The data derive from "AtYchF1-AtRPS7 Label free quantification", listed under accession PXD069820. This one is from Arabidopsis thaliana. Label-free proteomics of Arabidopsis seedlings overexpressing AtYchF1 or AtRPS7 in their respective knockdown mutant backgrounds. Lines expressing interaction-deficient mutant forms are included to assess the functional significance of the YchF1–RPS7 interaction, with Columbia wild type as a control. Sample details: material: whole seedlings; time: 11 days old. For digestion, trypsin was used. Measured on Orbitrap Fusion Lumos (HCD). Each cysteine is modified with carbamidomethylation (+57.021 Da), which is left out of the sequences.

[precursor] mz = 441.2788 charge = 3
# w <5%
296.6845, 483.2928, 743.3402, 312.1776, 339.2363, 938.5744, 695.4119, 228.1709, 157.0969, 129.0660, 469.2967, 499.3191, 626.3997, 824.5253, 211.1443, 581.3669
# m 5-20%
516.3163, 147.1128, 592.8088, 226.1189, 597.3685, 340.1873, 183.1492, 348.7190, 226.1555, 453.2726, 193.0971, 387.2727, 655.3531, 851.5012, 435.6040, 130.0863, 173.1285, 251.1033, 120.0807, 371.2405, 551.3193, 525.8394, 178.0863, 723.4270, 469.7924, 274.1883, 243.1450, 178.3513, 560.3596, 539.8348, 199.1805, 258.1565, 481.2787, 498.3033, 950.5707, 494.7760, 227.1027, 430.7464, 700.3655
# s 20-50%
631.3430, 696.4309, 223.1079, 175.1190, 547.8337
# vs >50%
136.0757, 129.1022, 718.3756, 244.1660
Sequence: KVGVNKPELLPK
Match confidence: near certain
Formula: C61H108N16O16; Monoisotopic mass: 1320.8129 Da
Fragment matches: 129.1022 (y1-H2O+), 244.1660 (y2+), 696.4309 (y6+), 547.8337 (y10++), 147.1128 (y1+), 597.3685 (y11++), 340.1873 (PEL internal), 348.7190 (y6++), 226.1555 (y2-H2O+), 453.2726 (PELL internal), 435.6040 (prec-NH3+++), 130.0863 (y1-NH3+), 469.7924 (y8++), 539.8348 (b10++), 481.2787 (b5-NH3+), 498.3033 (b5+), 483.2928 (b9++), 938.5744 (y8+), 228.1709 (b2+), 626.3997 (b6+), 824.5253 (y7+), 211.1443 (b2-NH3+), 581.3669 (y5-H2O+)